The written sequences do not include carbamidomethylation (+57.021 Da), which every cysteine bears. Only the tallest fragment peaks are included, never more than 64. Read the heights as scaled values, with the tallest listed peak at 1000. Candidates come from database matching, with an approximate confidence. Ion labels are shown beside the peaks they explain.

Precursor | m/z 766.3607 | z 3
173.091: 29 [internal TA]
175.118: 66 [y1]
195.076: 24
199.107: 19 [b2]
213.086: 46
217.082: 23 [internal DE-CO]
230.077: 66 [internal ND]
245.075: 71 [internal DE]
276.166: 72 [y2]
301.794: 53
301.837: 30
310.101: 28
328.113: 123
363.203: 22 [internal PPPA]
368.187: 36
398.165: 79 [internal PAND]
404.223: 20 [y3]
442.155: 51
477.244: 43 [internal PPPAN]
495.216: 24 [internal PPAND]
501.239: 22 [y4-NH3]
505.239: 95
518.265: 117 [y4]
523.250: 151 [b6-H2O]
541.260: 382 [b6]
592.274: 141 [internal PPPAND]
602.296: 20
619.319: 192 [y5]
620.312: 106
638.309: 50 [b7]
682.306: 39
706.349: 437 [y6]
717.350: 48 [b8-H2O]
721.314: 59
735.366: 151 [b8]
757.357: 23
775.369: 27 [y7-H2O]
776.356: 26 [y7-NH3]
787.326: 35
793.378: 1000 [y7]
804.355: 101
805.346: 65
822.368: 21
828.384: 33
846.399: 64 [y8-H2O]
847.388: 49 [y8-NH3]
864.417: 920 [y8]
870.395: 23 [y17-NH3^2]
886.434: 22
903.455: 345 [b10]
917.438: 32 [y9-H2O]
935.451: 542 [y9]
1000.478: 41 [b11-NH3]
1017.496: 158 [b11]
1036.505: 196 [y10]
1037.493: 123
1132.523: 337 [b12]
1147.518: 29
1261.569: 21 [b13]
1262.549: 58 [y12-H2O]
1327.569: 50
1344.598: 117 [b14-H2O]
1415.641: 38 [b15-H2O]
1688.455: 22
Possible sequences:
#1 TPTGPSPPPANDETAASSTNQTR (prob. 0.95)
Elemental formula: C93H149N29O39 | Calculated mass: 2296.0567 Da | Bond coverage: 17 of 22 | Order not fixed by the main ion series: T1-P2, T3-S6, P9-A10

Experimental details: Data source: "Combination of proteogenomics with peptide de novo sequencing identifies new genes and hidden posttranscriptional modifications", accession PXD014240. The sample material stems from Sordaria macrospora. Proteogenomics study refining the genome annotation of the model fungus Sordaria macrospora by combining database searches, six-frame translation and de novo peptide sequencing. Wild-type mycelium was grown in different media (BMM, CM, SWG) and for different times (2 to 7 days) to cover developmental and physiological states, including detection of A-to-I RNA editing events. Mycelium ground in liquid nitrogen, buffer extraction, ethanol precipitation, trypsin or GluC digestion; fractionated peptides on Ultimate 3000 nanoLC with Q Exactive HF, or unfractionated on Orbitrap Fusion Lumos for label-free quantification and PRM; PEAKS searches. Recorded for this sample: strain: R19027 (wild type); genotype: wild type; genome: PRJNA391581; material: mycelium; time: 7 days; medium: BMM liquid medium; method: trypsin digestion, pH 8. The protein sample was treated with trypsin for digestion.